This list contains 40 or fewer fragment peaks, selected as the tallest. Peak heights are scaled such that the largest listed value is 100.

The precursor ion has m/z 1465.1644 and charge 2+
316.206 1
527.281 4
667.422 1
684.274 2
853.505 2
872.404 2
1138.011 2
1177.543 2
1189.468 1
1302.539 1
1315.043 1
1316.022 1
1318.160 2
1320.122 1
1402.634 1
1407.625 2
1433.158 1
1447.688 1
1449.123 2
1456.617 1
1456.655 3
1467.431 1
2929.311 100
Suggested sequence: VIILNNWEM(ox)C(cam)ANMFGTFEDTPDPAK
Confidence: tentative
Also possible: VIILNNWEMC(cam)ANM(ox)FGTFEDTPDPAK [tentative]
The site of the modification is ambiguous.
Measured neutral mass: 2928.314 Da
Annotated peaks for the first candidate: 527.281 (y5); 667.422 (b6); 853.505 (b7); 872.404 (y8); 1177.543 (y11); 1302.539 (y22(2+)); 1456.655 (precursor-NH3(2+))

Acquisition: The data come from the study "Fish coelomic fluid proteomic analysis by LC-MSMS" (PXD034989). Digested with trypsin. Mass spectrometer used: timsTOF Pro.